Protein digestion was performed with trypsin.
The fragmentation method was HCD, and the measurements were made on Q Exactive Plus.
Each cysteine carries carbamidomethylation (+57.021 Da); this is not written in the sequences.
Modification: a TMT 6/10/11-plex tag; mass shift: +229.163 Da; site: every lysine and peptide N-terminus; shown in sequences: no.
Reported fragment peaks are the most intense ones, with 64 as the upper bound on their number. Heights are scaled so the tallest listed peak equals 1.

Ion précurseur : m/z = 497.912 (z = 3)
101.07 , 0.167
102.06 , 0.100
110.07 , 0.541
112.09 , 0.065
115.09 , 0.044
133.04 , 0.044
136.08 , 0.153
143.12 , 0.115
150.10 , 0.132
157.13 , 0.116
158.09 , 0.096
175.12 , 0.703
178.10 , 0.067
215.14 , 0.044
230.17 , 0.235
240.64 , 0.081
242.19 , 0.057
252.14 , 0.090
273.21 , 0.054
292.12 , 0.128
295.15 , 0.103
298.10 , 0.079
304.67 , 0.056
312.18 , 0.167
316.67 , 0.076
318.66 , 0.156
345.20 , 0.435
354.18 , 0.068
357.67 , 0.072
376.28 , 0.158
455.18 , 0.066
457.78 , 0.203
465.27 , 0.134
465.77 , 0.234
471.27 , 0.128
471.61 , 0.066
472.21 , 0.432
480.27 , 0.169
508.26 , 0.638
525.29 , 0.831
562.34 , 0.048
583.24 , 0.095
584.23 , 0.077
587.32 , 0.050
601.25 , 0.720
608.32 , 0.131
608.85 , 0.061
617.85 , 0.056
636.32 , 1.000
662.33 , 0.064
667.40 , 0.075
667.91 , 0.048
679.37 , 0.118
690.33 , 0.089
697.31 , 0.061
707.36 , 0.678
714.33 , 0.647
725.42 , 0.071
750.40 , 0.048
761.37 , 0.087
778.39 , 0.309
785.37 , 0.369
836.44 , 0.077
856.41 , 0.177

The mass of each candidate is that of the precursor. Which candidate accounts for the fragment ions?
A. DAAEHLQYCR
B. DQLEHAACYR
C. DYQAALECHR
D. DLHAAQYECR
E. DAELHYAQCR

DYQAALECHR, option C. Tally of matched b and y ions: 2 for A, 2 for B, 13 for C, 2 for D and 3 for E.

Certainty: high
Ion assignments: 636.32: b3 | 601.25: y4 | 175.12: y1 | 707.36: b4 | 714.33: y5 | 508.26: b2 | 110.07: immonium H | 345.20: b1 | 472.21: y3 | 785.37: y6 | 778.39: b5 | 230.17: cleaved tag | 856.41: y7 | 480.27: a2 | 101.07: immonium Q | 312.18: y2 | 136.08: immonium Y | 608.32: a3 | 292.12: y4-H2O++ | 295.15: y2-NH3 | 102.06: immonium E | 158.09: y1-NH3 | 583.24: y4-H2O | 690.33: b4-NH3 | 761.37: b5-NH3 | 298.10: int CH | 584.23: y4-NH3 | 357.67: y5++ | 455.18: y3-NH3 | 112.09: immonium R-NH3 | 697.31: y5-NH3 | 750.40: a5 | 133.04: immonium C(cam)